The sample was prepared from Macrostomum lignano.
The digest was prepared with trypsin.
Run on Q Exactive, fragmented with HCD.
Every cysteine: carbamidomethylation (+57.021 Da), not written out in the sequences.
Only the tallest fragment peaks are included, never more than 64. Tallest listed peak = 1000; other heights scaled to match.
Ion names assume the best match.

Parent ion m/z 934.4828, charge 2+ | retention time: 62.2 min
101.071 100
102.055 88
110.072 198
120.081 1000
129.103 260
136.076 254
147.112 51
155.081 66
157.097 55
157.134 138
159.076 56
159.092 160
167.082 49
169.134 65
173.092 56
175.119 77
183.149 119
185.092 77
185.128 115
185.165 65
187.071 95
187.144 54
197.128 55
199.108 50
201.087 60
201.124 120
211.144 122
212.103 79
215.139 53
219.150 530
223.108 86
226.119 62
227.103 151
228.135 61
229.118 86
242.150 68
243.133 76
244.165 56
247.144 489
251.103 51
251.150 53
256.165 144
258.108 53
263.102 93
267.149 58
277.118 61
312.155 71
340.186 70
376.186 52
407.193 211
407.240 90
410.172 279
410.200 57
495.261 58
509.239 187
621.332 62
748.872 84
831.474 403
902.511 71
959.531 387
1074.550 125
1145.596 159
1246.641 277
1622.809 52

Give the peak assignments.
621.332 y5
831.474 y7
902.511 y8
959.531 y9
1074.550 y10
1145.596 y11
1246.641 y12
247.144 b2
509.239 b4
277.118 y2-H2O
219.150 a2
155.081 internal TA-H2O
159.076 internal AD-CO
173.092 internal TA
183.149 internal PL-CO
187.071 internal AD
187.144 internal IT-CO
197.128 internal IT-H2O
201.124 internal DI-CO
211.144 internal PL
215.139 internal IT
226.119 internal GAP
229.118 internal DI
243.133 internal IE
263.102 internal FD
376.186 internal FDI
410.172 internal FFD
102.055 Imm-E
120.081 Imm-F

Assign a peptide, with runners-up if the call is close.
- VFFDITADGAPLGRIEF: 0.99